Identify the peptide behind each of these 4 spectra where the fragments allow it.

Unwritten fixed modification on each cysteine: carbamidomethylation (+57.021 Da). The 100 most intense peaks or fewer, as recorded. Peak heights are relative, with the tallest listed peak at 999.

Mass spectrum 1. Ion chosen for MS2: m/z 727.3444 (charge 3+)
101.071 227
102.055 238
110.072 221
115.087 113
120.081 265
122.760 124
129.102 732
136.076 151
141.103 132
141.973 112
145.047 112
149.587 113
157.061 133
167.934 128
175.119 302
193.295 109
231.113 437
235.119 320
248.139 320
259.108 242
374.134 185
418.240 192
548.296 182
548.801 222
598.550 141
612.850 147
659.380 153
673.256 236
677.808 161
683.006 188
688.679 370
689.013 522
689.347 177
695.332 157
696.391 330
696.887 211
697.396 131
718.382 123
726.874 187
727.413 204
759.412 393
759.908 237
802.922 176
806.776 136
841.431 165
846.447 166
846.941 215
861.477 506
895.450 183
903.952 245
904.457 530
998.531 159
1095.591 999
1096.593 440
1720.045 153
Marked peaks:
a1 101.071
imm H 110.072
imm F 120.081
y1 175.119
int. PH 235.119
a2 248.139
b2-17 259.108
b3-17 374.134
y4 418.240
y10^2+ 548.296
y10^2+ isotope 548.801
y6 659.380
y13^2+ 696.391
y13^2+ isotope 696.887
y13^2+ 2nd isotope 697.396
y15-98^2+ 759.412
y15-98^2+ isotope 759.908
y16-98^2+ 802.922
y17-98^2+ 846.447
y17-98^2+ isotope 846.941
y8 861.477
y18-98^2+ 903.952
y9 998.531
y10 1095.591
y10 isotope 1096.593
Shortlist: {"QFDSSGS(ph)PAKPHTTLQVSGR": 0.98}
Theoretical neutral mass: 2179.0059 Da
Precursor error: +2.5 ppm
Cleavages seen: 7 of 19

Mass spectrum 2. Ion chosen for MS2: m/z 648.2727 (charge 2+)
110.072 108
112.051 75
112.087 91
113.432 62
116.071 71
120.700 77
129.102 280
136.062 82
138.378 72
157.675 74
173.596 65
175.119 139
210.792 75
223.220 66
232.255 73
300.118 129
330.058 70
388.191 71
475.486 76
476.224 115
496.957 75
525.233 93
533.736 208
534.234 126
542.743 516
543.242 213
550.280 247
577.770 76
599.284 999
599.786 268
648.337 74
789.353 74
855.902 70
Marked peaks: nothing assigned
Shortlist: none found

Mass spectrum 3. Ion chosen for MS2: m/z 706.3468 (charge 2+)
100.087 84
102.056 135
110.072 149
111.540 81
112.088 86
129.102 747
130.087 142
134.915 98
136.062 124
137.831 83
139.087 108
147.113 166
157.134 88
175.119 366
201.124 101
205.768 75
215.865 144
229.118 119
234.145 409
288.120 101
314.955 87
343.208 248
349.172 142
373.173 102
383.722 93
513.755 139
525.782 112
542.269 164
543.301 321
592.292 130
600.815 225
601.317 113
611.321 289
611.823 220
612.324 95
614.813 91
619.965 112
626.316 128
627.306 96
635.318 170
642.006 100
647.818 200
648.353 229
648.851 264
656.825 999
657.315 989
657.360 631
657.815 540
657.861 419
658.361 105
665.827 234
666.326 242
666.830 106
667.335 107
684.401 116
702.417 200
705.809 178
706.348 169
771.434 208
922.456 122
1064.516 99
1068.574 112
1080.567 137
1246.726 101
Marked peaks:
y1-18 129.102
y1-17 130.087
y1 147.113
a2 201.124
b2 229.118
y2 234.145
y3 349.172
y10-98^2+ 543.301
y10^2+ 592.292
y11-98^2+ 600.815
y11-98^2+ isotope 601.317
prec-98^2+ 657.360
prec-98^2+ isotope 657.861
prec-98^2+ 2nd isotope 658.361
y6-18 684.401
y6 702.417
prec^2+ 706.348
y7-98 771.434
b10-98 1080.567
Shortlist: {"IDSNIS(ph)PKKDSK": 0.80, "IDS(ph)NISPKKDSK": 0.15}
Positional isomers that this scan does not fully resolve.

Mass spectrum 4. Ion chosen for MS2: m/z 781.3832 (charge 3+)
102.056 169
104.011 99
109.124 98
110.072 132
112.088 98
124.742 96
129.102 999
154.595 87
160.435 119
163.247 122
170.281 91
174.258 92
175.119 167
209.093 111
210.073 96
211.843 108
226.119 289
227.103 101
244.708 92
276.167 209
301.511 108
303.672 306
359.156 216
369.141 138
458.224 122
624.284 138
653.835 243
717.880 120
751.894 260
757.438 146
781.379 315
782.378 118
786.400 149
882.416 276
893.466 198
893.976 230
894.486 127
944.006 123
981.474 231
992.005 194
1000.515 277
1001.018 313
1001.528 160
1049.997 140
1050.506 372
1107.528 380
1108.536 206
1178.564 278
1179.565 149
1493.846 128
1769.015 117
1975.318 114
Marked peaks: nothing assigned
Shortlist: no peptide assigned

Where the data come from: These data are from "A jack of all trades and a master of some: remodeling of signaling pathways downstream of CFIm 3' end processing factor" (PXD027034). Biological source: Homo sapiens. Recorded on Q Exactive HF.